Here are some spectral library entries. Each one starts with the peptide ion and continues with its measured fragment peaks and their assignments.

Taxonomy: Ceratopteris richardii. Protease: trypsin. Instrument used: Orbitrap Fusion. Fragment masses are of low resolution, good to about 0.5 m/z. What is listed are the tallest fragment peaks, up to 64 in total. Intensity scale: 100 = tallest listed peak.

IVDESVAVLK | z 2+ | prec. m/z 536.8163
185.1 11 a2
213.1 13 b2
246.1 3
328.2 3 b3
396.1 5
400.8 8
409.7 6
422.0 4
430.4 6 y4
444.4 6
445.5 3
455.4 15
457.3 3 b4
472.6 7
478.4 61
480.5 4
483.4 20
484.4 11
497.3 3
500.6 4
501.3 3
503.2 3
504.1 5
509.1 4
509.8 3
515.1 4
517.0 5
518.2 3
519.1 13
520.1 6
523.3 3
524.2 4
525.0 15
527.6 14 precursor-18^2
528.4 13
529.4 4
530.1 14
531.0 4
591.4 3
616.4 8 y6
634.1 4
673.4 10
674.3 5
682.7 57
711.9 5
715.4 7
716.4 5
717.4 3
719.3 4
720.5 3
724.6 8
725.8 10
726.5 11
745.4 6 y7
746.5 3 y7+i
754.5 4
791.5 11
792.4 4
813.5 4 b8
860.5 100 y8
861.4 30 y8+i
862.4 3
926.6 3 b9
959.6 5 y9
ID confidence: 99%

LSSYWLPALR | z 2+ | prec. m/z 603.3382
433.1 13 b4-18
456.3 29 y4
457.3 7 y4+i
481.0 32
488.3 9
489.3 7
494.4 41 y8-18^2
499.1 9
503.3 8 y8^2
513.3 7
535.6 19
541.9 12
544.9 6
546.2 10
550.5 6
558.8 7
560.0 10
562.3 8
563.6 16
564.8 10
566.1 20
566.9 7
569.4 20 y5
570.4 11
572.4 10
576.2 6
577.0 9
578.4 6
581.7 13
583.0 17
585.3 69
586.2 10
587.1 9
588.3 6
590.2 17
591.4 17
592.4 10
593.6 51
594.5 100 precursor-18^2
595.6 8
619.3 8 b5-18
637.3 10 b5
689.2 8
692.6 6
693.5 7
695.4 8
703.4 7
729.7 50
730.4 10
732.5 10 b6-18
750.1 13
755.5 28 y6
756.3 8 y6+i
761.3 7
762.3 7
784.4 7
793.2 7
803.2 40
803.9 19
849.5 10
918.5 9 y7
1004.6 8
1005.5 20 y8
1006.5 6 y8+i
ID confidence: 99%

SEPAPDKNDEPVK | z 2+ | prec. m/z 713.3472
343.2 18 y3
344.2 6
385.3 11 b4
404.6 5
413.9 12
434.2 9
454.4 22 y4-18 or a5
461.6 15
472.4 19 y4
475.0 8
521.0 37
521.7 11
527.6 9
533.8 19
543.3 15
548.7 12
590.5 11
605.5 100 y11^2
606.4 48
610.4 14
611.1 11
613.0 5
616.6 8
622.5 5
625.2 9
646.6 24
647.7 6
651.7 18
663.7 16
667.4 11
669.2 24
670.1 13
672.1 13
676.9 12
678.3 9
679.5 15
684.8 32
691.3 22
693.4 13
694.8 98
695.6 51
701.7 14
705.0 9
725.6 8 b7
738.3 11
794.3 26
830.5 5
850.3 7
853.8 31
879.1 10
883.8 15
926.4 7
954.5 33 b9
955.4 9 b9+i
1023.5 6 y9-18
1026.5 5
1041.6 45 y9
1042.8 10
1081.6 5
1083.5 8 b10
1112.6 20 y10
1113.7 14 y10+i
1147.6 12
1277.5 8
ID confidence: 99%

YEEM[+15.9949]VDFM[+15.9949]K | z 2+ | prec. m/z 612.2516
202.1 6
265.2 23 a2
293.1 33 b2
422.1 7 b3
441.3 22 y3
442.2 6 y3+i
455.6 5
457.0 8
466.1 10
521.6 7
532.1 5
532.9 6
539.3 5 y4-17
556.2 43 y4
557.3 27
562.0 11
563.0 5
565.6 6
568.0 7
569.0 14 b4
570.2 8
571.4 9
572.6 9
573.6 8
576.3 14
577.3 6
580.3 68
581.2 6
582.6 11
583.5 6
585.4 13
586.2 5
591.4 34
592.2 8
593.5 8
594.3 38
597.2 22
597.9 9
599.6 10
600.5 13
602.6 31
603.4 50 precursor-18^2
604.3 5
655.4 22 y5
656.5 5 y5+i
668.2 15 b5
686.5 6
738.3 5
744.0 10
783.4 20 b6
784.5 10 b6+i
802.4 25 y6
803.4 8 y6+i
817.5 8
852.9 7
867.5 11
913.4 10 y7-18
930.5 6 b7
931.4 100 y7
932.4 45 y7+i
933.4 6
950.4 5
1060.5 10 y8
1077.5 9 b8
ID confidence: 99%